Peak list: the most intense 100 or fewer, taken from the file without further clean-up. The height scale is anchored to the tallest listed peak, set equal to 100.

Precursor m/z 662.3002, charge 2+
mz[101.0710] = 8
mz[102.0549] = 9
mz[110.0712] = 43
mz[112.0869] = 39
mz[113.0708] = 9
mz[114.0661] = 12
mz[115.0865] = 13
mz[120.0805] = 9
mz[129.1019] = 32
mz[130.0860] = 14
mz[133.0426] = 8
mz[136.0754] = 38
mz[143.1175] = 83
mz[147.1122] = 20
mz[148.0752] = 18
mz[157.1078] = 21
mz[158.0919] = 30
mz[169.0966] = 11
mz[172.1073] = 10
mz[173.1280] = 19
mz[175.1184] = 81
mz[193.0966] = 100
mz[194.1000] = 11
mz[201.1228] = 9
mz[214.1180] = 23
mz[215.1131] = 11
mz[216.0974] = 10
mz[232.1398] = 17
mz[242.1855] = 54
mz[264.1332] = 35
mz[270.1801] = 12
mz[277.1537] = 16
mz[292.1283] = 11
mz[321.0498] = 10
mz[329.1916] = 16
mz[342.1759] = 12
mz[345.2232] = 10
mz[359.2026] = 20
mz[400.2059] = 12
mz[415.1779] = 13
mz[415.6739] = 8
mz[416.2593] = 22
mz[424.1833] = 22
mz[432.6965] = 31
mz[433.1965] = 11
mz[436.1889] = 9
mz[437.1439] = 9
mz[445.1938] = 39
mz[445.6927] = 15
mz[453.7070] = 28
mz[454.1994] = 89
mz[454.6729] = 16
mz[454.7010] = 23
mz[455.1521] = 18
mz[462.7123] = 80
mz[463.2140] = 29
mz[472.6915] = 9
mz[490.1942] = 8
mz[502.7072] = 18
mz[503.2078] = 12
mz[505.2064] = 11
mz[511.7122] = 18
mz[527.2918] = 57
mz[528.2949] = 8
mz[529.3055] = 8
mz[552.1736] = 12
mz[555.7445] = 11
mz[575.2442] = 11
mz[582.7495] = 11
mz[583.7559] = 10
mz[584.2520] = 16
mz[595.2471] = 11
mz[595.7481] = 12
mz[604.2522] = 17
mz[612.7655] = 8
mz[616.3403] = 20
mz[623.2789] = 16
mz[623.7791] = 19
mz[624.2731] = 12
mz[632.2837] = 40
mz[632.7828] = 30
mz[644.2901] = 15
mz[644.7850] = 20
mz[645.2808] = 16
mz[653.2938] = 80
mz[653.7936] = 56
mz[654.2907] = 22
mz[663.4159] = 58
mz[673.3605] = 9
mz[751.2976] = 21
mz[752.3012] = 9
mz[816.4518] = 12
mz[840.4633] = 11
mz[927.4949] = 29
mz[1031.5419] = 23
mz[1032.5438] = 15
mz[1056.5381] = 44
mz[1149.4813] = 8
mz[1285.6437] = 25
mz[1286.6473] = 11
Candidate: VNADNVGAEALGR with a calcium ion in place of two protons (+37.947 Da) (unlocalised)
Assignment confidence: strong
Alternative assignments: nothing close
From protein: Hemoglobin subunit beta-2 (P11517); Protein positions: 19-31
What each peak is:
ion	m/z
y1	175.1184
y2	232.1398
y3	345.2232
y4	416.2593
y6	616.3403
y7	673.3605
y11++	555.7445
y12++	612.7655
b2	214.1180
b5	552.1736
b12	1149.4813
y1-H2O	157.1078
y1-NH3	158.0919
y2-NH3	215.1131
y5-H2O	527.2918
y10-NH3++	511.7122
y12-NH3++	604.2522
precursor-H2O++	653.2938
internal NVGA	342.1759
immonium E	102.0549
immonium R-NH3	112.0869
y5-H2O isotope	528.2949
precursor-H2O++ isotope	653.7936
precursor-H2O++ 2nd isotope	654.2907

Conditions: The sample was sourced from Rattus norvegicus. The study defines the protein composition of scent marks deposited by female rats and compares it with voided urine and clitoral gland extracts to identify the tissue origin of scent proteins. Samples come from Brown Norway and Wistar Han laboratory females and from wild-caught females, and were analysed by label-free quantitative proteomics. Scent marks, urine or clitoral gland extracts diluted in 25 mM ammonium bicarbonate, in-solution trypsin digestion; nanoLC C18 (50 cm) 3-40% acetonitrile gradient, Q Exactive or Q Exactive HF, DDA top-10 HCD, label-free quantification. The sample: method: nanoLC-MS/MS, data-dependent acquisition, label-free. Digestion was done with trypsin.